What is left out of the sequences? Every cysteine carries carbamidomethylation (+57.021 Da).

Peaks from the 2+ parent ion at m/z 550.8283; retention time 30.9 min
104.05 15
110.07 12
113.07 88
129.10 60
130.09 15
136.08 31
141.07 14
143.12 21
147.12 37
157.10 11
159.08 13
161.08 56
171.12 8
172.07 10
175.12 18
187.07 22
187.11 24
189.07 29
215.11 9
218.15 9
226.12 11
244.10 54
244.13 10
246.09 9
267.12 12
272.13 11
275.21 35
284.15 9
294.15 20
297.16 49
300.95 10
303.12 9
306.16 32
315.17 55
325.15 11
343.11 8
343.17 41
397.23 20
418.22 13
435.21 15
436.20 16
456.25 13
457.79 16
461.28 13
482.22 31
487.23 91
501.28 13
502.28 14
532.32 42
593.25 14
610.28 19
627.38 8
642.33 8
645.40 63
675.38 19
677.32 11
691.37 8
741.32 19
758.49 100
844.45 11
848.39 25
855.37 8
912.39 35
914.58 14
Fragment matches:
m/z 147.12: y1+ +K
m/z 275.21: y2+ +K
m/z 461.28: y4+ +AD
m/z 532.32: y5+ +A
m/z 645.40: y6+ +I
m/z 758.49: y7+ +I
m/z 914.58: y9+ +GV
m/z 457.79: y9++
m/z 187.07: b2+ +AD
m/z 244.10: b3+ +G
m/z 343.17: b4+ +V
m/z 456.25: b5+ +I
m/z 129.10: y1-H2O+
m/z 130.09: y1-NH3+
m/z 325.15: b4-H2O+
m/z 159.08: a2+
m/z 315.17: a4+
Best hit: ADGVIIAADKK
Estimated probability: 0.99
Formula: C48H85N13O16 | Calculated monoisotopic mass: 1099.6237 Da | Precursor mass error: +16.6 ppm | Intensity explained: 39% | Cleavages seen: 8 of 10 | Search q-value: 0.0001 | Precursor neutral mass: 1099.642 Da | Residues whose order the peaks leave open: A1-D2, A8-D9
Probably co-isolated: GMGNMQGMM(+15.99)K, 2+, precursor 550.73. Ions: b2+ 189.07, b3+ 246.09, y2+ 294.15, y4+ 482.22, y5+ 610.28, y6+ 741.32, y7+ 855.37, y8+ 912.39

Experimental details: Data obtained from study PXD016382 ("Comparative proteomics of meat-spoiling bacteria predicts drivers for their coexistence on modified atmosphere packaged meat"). Five meat-spoiling bacteria (Brochothrix thermosphacta and four lactic acid bacteria of the genera Carnobacterium and Leuconostoc) were grown in a meat simulation medium under constant aeration with air, 100% N2, 30% CO2/70% O2 or 30% CO2/70% N2. The study asks how oxygen and carbon dioxide reshape each species' proteome, using label-free quantitative proteomics of exponential-phase cells from triplicate cultures. Experimental condition: material: bacterial cells; medium: meat simulation medium; time: exponential growth phase. Cleaved with trypsin. How were the spectra acquired? On Q Exactive HF-X, using HCD.